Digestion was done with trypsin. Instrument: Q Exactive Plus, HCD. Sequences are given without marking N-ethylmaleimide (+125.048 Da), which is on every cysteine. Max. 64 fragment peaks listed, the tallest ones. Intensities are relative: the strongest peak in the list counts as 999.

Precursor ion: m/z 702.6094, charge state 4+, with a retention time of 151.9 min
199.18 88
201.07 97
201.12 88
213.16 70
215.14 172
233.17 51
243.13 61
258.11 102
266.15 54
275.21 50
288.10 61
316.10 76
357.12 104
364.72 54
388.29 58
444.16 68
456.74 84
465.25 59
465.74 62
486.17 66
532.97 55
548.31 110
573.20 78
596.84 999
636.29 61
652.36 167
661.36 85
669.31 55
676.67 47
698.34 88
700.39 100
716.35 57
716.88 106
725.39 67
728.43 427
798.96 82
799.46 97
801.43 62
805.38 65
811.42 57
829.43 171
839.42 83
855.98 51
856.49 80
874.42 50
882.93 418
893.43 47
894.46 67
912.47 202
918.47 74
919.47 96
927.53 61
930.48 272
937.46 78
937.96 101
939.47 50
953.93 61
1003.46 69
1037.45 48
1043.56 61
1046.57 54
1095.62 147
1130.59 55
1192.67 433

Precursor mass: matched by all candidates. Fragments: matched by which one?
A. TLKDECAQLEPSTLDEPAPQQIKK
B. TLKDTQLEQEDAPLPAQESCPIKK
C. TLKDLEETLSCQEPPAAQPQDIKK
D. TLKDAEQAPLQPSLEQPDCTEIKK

Choice C (TLKDLEETLSCQEPPAAQPQDIKK).

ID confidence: very high, 99%
What each peak is: 275.21 = y2; 388.29 = y3; 728.43 = y6; 364.72 = y6^2+; 856.49 = y7; 927.53 = y8; 1095.62 = y10; 548.31 = y10^2+; 1192.67 = y11; 596.84 = y11^2+; 661.36 = y12^2+; 725.39 = y13^2+; 839.42 = y14^2+; 882.93 = y15^2+; 939.47 = y16^2+; 215.14 = b2; 700.39 = b6; 829.43 = b7; 930.48 = b8; 465.74 = b8^2+; 1043.56 = b9; 1130.59 = b10; 652.36 = y12-18^2+; 716.88 = y13-17^2+; 874.42 = y15-17^2+; 811.42 = b7-18; 912.47 = b8-18; 456.74 = b8-18^2+; 201.12 = internal LS; 243.13 = internal LE; 258.11 = internal QE; 266.15 = internal PPA; 288.10 = internal SC-28; 316.10 = internal SC; 357.12 = internal CQ; 444.16 = internal SCQ; 465.25 = internal PPAAQ; 486.17 = internal CQE; 573.20 = internal SCQE